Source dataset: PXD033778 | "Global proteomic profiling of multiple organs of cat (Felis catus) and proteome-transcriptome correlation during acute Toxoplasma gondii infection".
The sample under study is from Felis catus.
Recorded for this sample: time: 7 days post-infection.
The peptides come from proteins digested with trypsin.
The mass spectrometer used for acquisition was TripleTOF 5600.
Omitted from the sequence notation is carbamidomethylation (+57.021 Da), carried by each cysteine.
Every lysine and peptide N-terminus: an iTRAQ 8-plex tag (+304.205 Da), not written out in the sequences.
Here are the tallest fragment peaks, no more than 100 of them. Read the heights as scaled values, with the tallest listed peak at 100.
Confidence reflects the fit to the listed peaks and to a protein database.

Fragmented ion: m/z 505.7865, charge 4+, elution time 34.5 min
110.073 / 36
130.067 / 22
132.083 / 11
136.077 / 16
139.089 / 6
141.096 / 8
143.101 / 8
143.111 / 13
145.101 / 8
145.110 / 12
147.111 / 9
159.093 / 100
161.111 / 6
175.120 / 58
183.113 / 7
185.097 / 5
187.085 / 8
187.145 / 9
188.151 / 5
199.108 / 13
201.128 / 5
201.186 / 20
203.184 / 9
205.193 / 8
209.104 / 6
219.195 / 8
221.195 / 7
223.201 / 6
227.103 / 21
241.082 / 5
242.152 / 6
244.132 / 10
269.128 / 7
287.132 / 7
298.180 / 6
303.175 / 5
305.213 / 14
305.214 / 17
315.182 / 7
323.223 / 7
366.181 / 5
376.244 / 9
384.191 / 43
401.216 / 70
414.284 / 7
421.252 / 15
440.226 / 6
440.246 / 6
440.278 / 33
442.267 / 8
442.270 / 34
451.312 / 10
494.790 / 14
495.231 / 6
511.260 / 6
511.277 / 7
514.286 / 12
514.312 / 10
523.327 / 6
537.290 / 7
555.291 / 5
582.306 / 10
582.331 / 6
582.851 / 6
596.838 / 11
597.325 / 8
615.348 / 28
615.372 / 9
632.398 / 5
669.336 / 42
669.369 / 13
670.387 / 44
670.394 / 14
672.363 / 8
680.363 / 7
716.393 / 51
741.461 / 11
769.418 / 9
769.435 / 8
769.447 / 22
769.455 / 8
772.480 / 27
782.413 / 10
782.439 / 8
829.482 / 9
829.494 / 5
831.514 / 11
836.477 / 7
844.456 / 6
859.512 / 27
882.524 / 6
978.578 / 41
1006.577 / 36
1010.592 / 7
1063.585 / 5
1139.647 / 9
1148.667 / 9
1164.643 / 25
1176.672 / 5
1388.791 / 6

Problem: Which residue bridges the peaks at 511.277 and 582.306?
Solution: A residue mass of 71.037, that of alanine (A), matches the observed gap of 71.029.

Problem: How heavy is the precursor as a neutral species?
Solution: 2019.117 Da. Working: subtract the proton mass 1.00728 from the m/z, then multiply by 4.

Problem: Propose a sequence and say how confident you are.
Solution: HIDVLQEVLSAAHQR
Confidence in the match: 99%
Not ruled out: none

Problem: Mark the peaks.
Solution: [(110.073, "imm. H"), (175.120, "y1"), (303.175, "y2"), (305.213, "cleaved tag"), (414.284, "a1"), (442.270, "b1"), (511.277, "y4"), (582.306, "y5"), (669.336, "y6"), (670.387, "b3"), (741.461, "a4"), (769.455, "b4"), (782.439, "y7"), (882.524, "b5"), (1010.592, "b6"), (1139.647, "b7")]

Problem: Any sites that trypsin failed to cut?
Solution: None were missed.

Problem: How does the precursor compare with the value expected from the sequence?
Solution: m/z calculated: 505.7865. Resulting error: 0.0 ppm.

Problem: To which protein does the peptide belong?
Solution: Rhophilin-2 (RHPN2, A0ABI7Z7G2), residues 435 to 449.